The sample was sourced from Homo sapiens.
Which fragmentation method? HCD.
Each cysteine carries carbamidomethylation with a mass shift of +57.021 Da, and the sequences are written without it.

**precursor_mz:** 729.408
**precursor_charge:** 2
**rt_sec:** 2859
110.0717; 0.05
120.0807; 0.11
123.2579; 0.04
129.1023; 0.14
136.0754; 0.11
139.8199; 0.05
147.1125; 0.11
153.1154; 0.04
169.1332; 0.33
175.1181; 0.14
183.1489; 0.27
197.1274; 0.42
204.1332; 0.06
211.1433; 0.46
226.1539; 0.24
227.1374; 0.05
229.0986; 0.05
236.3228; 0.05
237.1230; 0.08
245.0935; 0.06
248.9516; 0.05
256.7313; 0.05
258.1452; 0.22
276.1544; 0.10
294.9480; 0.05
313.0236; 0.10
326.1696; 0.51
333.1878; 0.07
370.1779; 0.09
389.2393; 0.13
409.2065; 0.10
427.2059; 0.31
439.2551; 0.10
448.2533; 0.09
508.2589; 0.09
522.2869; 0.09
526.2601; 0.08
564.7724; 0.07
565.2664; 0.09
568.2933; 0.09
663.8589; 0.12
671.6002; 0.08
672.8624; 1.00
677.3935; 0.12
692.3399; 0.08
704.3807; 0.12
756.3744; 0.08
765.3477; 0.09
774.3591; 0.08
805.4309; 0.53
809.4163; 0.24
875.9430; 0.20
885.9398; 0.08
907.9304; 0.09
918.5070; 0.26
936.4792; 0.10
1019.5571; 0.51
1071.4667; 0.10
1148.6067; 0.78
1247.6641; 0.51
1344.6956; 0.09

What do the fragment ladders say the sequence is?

Converting the precursor at m/z 729.408 (2+) to neutral mass gives 1456.801 Da.

y ions: C-terminus first, starting mass water plus a proton (19.018):
y1 147.1125: +128.0947 = K
y2 276.1544: +129.0419 = E
y3 389.2393: +113.0849 = L/I
y? 704.3807: +315.1414 = a gap consistent with E + W
y? 805.4309: +101.0502 = T
y? 918.5070: +113.0761 = L/I
y? 1019.5571: +101.0501 = T
y? 1148.6067: +129.0496 = E
y? 1247.6641: +99.0574 = V
Last y -> MH+ (whole peptide): 210.14 = a gap consistent with L/I + P

Stepping through the b ions from the N-terminus, beginning from a proton (1.007):
b2 211.1433: +210.1360 = a gap consistent with L/I + P
b4 439.2551: +228.1118 = a gap consistent with D + L/I, or E + V, or M + P

So far the sequence reads [210.1360 Da]VETLT[315.1414 Da]LEK, with masses in place of the unread parts. L = Leu or Ile.

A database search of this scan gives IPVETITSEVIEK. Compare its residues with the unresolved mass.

210.1360 = IP (calculated 210.137)
315.1414 = SEV (calculated 315.143)
Whole peptide: calculated 1456.802 Da, measured 1456.801.

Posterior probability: 0.99
Ion assignments:
147.11,y1
276.15,y2
389.24,y3
704.38,y6
805.43,y7
918.51,y8
1019.56,y9
1148.61,y10
1247.66,y11
672.86,y12^2+
211.14,b2
439.26,b4
129.10,y1-18
258.15,y2-18
663.86,y12-18^2+
522.29,b5-18
183.15,a2
169.13,internal PV-28
197.13,internal PV
326.17,internal PVE